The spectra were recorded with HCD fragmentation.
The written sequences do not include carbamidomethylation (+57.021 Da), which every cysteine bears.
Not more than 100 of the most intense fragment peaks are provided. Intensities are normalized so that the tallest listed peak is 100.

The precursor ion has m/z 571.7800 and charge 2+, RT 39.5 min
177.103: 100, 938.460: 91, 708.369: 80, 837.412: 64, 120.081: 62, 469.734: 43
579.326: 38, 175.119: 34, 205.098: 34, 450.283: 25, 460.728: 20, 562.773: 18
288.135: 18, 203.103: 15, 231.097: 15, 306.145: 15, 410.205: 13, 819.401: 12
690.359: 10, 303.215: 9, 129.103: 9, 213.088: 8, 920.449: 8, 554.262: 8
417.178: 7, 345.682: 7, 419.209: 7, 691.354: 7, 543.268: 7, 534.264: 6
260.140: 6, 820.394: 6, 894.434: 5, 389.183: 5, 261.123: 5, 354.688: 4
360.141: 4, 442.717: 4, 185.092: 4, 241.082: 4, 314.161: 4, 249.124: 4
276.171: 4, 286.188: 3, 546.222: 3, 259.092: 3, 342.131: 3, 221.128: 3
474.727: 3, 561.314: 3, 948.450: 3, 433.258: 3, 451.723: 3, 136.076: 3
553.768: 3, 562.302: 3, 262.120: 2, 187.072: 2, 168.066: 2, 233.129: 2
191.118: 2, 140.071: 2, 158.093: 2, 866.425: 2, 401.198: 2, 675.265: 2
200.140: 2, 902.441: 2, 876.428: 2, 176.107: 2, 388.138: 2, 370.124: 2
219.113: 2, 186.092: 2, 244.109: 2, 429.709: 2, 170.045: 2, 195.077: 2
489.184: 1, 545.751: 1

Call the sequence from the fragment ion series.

With a charge of 2+, the precursor at m/z 571.7800 amounts to 1141.545 Da as a neutral molecule.

Here is the y series, read from the C-terminus and starting from water plus a proton (19.018):
y1 175.119: +156.101 = R
y2 303.215: +128.096 = K
y3 450.283: +147.068 = F
y4 579.326: +129.043 = E
y5 708.369: +129.043 = E
y6 837.412: +129.043 = E
y7 938.460: +101.048 = T
The last y ion falls 204.09 short of MH+, which corresponds to a gap, perhaps F + G

Reading from the N-terminal end, the b series starts at a proton (1.007):
b2 205.098: +204.091 = a gap, perhaps F + G
b3 306.145: +101.047 = T

Result: <gap 204.091>TEEEFKR, incomplete where a mass is shown.

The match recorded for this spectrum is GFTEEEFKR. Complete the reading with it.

GF weighs 204.090, for the gap of 204.091.
The whole peptide comes to 1141.540 Da, against 1141.545 measured.

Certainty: very high, 99%
Annotation: Imm-F at 120.081, y1-NH3 at 158.093, y1 at 175.119, a2 at 177.103, int TE-CO at 203.103, b2 at 205.098, int TE-H2O at 213.088, int FT-CO at 221.128, int TE at 231.097, int EE-H2O at 241.082, int FT at 249.124, int EE at 259.092, int FK at 276.171, y2-NH3 at 286.188, b3-H2O at 288.135, y2 at 303.215, b3 at 306.145, int TEE-H2O at 342.131, y5-H2O^2 at 345.682, y5^2 at 354.688, int TEE at 360.141, int EEE-H2O at 370.124, int EEE at 388.138, y6-H2O^2 at 410.205, b4-H2O at 417.178, y6^2 at 419.209, y3-NH3 at 433.258, y3 at 450.283, y7-H2O^2 at 460.728, y7^2 at 469.734, int TEEE at 489.184, y8-H2O^2 at 534.264, y8^2 at 543.268, b5-H2O at 546.222, y4-H2O at 561.314, y4-NH3 at 562.302, parent-H2O^2 at 562.773, y4 at 579.326, b6-H2O at 675.265, y5-H2O at 690.359, y5 at 708.369, y6-H2O at 819.401, y6 at 837.412, y7-H2O at 920.449, y7 at 938.460